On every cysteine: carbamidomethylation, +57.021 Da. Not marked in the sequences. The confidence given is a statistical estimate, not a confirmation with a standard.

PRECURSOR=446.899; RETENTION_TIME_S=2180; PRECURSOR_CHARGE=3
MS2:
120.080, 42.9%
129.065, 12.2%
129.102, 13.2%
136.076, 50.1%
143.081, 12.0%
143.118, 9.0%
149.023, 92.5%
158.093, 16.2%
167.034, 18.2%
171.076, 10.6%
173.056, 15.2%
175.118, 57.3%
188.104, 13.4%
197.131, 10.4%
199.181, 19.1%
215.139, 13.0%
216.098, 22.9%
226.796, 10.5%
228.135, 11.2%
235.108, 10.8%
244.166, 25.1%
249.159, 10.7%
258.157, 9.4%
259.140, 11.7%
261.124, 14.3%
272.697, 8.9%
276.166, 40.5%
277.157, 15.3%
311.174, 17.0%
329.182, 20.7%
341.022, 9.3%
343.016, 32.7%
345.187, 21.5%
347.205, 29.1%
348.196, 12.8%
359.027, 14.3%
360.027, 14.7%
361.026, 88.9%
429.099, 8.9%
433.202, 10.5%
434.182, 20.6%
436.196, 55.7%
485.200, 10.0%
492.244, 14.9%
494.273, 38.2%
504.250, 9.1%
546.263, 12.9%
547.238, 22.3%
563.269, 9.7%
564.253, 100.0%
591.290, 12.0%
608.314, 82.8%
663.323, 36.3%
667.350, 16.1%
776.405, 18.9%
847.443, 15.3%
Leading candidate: NTLYALVQCTR (prob. 0.99)
Mods: only the fixed ones | Calculated monoisotopic mass: 1337.6762 Da | Intensity explained: 37% | Cleavages seen: 9 of 10 | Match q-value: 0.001 | Measured neutral mass: 1337.675 Da | Order not shown by the fragments: N1-T2
Fragment ions: y(1) 175.118 | y(2) 276.166 | y(3) 436.196 | y(4) 564.253 | y(5) 663.323 | y(6) 776.405 | y(7) 847.443 | b(2) 216.098 | b(3) 329.182 | b(4) 492.244 | y(1)-NH3 158.093 | y(2)-H2O 258.157 | y(2)-NH3 259.140 | b(3)-H2O 311.174 | a(2) 188.104 | imm. Y 136.076

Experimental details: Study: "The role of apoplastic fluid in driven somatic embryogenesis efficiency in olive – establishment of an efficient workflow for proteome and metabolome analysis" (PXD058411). Sample organism: Olea europaea subsp. europaea. Sample conditions: strain: cultivar Galega vulgar, embryogenic line; material: conditioned culture medium (secretome). Proteolysis: trypsin. Acquisition was done on Orbitrap Exploris 240.